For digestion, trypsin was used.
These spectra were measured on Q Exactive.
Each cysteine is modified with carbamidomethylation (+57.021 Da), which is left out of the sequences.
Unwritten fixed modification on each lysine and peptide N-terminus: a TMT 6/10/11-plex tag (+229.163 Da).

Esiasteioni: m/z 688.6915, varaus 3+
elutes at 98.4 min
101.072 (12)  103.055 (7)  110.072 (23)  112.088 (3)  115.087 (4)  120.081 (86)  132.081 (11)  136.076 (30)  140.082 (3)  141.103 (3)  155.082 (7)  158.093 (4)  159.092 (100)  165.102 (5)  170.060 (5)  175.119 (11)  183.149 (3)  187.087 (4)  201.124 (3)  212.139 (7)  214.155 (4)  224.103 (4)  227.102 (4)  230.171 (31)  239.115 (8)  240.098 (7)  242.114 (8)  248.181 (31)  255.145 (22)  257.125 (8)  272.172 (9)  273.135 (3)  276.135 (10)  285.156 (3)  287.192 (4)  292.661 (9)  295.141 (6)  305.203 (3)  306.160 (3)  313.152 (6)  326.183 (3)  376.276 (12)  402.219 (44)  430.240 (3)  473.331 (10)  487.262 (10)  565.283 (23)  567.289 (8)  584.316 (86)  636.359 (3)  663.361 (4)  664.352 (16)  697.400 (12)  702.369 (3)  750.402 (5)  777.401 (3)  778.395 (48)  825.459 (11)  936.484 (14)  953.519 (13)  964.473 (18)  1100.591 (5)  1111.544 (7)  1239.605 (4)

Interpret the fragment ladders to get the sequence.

The neutral mass of the precursor (m/z 688.6915, 3+) is 2063.053 Da.

Take water plus a proton (19.018) as the start and read the y series from the C-terminus:
y1 175.119: +156.101 = R
y2 272.172: +97.053 = P
y4 430.240: +158.068 = a gap, perhaps A + S, or G + T
y5 487.262: +57.022 = G
y6 584.316: +97.054 = P
y7 697.400: +113.084 = L/I
y8 825.459: +128.059 = Q
y9 953.519: +128.060 = Q
y10 1100.591: +147.072 = F
MH+ minus the last y ion: 963.47 = an unresolved gap

b-ion series, N-terminus onward, starting at 1.007 (a proton):
b1 287.192: +286.185 = G with the terminal +229.16
b2 402.219: +115.027 = a gap consistent with D
b3 565.283: +163.064 = Y
b4 664.352: +99.069 = V
b5 778.395: +114.043 = N
b6 964.473: +186.078 = W
b7 1111.544: +147.071 = F
b8 1239.605: +128.061 = Q

Partial sequence: G[115.027 Da]YVNWFQQLPG[158.068 Da]PR. I and L are not distinguished.

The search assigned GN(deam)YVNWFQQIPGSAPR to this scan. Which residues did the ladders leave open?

Gap 115.027 -> N(deam) (115.027)
Gap 158.068 -> SA (158.069)
The peptide's calculated mass is 2063.043 Da.

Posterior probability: 99%
Annotation: 101.072 imm(Q) | 112.088 imm(R-NH3) | 120.081 imm(F) | 136.076 imm(Y) | 155.082 internal PG | 158.093 y1-NH3 | 159.092 imm(W) | 175.119 y1 | 224.103 internal PGS-H2O | 230.171 intact tag | 242.114 internal PGS | 255.145 y2-NH3 | 257.125 internal QQ | 272.172 y2 | 276.135 internal FQ | 287.192 b1 | 292.661 y6 2+ | 313.152 internal PGSA | 326.183 y3-NH3 | 402.219 b2 | 430.240 y4 | 487.262 y5 | 565.283 b3 | 567.289 y6-NH3 | 584.316 y6 | 636.359 a4 | 664.352 b4 | 697.400 y7 | 750.402 a5 | 778.395 b5 | 825.459 y8 | 936.484 y9-NH3 | 953.519 y9 | 964.473 b6 | 1100.591 y10 | 1111.544 b7 | 1239.605 b8